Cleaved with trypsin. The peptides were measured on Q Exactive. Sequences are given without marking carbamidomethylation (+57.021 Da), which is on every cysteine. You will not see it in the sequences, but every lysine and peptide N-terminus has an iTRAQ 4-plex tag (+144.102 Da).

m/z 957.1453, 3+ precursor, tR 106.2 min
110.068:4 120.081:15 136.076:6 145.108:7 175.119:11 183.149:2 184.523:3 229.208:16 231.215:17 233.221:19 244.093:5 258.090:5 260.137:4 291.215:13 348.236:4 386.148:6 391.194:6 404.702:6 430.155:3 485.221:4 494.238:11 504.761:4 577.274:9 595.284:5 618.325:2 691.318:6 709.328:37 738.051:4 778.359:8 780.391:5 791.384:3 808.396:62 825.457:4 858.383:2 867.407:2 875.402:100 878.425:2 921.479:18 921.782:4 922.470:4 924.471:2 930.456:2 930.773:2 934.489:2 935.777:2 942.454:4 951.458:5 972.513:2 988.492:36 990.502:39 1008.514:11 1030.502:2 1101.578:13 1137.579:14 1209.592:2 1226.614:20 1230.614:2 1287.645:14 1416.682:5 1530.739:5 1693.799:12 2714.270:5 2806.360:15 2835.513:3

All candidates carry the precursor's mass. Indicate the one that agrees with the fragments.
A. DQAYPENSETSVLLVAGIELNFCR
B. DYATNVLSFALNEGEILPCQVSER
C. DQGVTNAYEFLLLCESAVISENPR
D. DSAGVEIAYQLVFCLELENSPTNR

DYATNVLSFALNEGEILPCQVSER (B). Series b and y, matched ions: 3 for A, 19 for B, 3 for C and 4 for D.

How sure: confident
Interpreted peaks: 175.12: y1 +R, 391.19: y3 +SE, 618.33: y5 +QV, 778.36: y6 +C, 875.40: y7 +P, 988.49: y8 +L, 1101.58: y9 +I, 1230.61: y10 +E, 1287.65: y11 +G, 1416.68: y12 +E, 1530.74: y13 +N, 260.14: b1 +D, 494.24: b3 +YA, 595.28: b4 +T, 709.33: b5 +N, 808.40: b6 +V, 921.48: b7 +L, 1008.51: b8 +S, 1226.61: b10 +FA, 858.38: y7-NH3, 577.27: b4-H2O, 691.32: b5-H2O, 990.50: b8-H2O, 1137.58: b9-H2O, 1209.59: b10-NH3, 951.46: precursor-NH3 3+, 244.09: int(NE), 258.09: int(PC), 386.15: int(PCQ), 430.16: int(NEGE), 485.22: int(PCQV), 120.08: imm F, 136.08: imm Y, 145.11: intact tag